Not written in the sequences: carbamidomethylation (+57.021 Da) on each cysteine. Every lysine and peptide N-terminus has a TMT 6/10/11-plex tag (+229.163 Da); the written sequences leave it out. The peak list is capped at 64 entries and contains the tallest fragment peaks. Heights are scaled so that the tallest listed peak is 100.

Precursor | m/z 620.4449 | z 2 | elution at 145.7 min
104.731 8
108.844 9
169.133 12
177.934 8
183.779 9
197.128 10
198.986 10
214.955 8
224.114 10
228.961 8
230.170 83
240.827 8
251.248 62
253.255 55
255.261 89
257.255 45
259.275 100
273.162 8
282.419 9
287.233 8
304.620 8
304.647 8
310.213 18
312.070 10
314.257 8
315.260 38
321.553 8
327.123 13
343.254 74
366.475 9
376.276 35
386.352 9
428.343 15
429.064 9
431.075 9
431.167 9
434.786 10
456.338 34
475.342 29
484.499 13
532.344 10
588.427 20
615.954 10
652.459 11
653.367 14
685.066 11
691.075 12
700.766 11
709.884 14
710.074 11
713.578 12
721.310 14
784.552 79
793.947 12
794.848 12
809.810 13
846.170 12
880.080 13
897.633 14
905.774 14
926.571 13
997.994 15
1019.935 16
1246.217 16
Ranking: {"LIPVLVK": "30%", "LLPVIVK": "30%", "IIPVLVK": "30%"}
Leucine and isoleucine cannot be told apart here.
Measured neutral mass: 1238.875 Da
Ions assigned, assuming the first: 376.28: y1 +K; 475.34: y2 +V; 588.43: y3 +L; 784.55: y5 +PV; 897.63: y6 +I; 343.25: b1 +L; 456.34: b2 +I; 652.46: b4 +PV; 315.26: a1; 428.34: a2; 310.21: int. IPV; 230.17: tag ion

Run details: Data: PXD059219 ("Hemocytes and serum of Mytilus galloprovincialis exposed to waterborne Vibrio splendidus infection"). Source species: Mytilus galloprovincialis. Sample details: run type: fraction series; material: hemocytes; tmt mix: 5 control and 5 Vibrio splendidus infected pools; fraction: high pH fraction 8. Proteolysis was carried out with trypsin. The instrument used was LTQ Orbitrap Elite.